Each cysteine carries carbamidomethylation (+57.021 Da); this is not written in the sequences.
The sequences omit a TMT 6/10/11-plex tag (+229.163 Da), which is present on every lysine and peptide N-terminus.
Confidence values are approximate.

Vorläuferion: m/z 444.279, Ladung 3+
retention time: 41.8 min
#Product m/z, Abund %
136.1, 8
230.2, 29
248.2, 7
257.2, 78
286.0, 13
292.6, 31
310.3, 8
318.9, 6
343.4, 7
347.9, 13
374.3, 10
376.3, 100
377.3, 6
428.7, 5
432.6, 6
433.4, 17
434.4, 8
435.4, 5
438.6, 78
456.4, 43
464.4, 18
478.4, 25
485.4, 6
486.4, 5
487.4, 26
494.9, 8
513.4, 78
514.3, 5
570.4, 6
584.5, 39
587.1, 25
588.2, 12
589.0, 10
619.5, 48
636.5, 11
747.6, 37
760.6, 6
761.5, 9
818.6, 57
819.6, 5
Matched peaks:
  376.3 y1 +K
  513.4 y2 +H
  257.2 y2++
  584.5 y3 +A
  292.6 y5+++ +YQ
  494.9 y6++ +I
  343.4 b1 +I
  456.4 b2 +I
  619.5 b3 +Y
  310.3 b3++
  747.6 b4 +Q
  374.3 b4++
  818.6 b5 +A
  478.4 b6++ +H
  136.1 imm. Y
  377.3 y1 iso1
  514.3 y2 iso1
  819.6 b5 iso1
Best candidate: IIYQAHK (very high)
Modifications: only the fixed ones
Calculated mass: 1329.8175 Da
Cleavages seen: 6 of 6
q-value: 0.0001
From protein: Transcriptional activator Myb (MYB, P10242)
Position in protein: 154-160
Protein's organism: Homo sapiens
Neutral mass: 1329.815 Da
Order taken from the database: none

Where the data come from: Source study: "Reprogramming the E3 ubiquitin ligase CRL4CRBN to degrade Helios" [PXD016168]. The sample material stems from Homo sapiens. Sample details: run type: fraction series; strain: Jurkat; material: cells; health: T-cell acute lymphoblastic leukemia cell line; time: 4 hours; tmt channels: vehicle (DMSO) x3, ALV1 1 µM, ALV2 1 µM; fraction: 17. Protease: trypsin. MS instrument: Orbitrap Fusion Lumos | fragmentation: CID. Fragment tolerance: 0.5 m/z.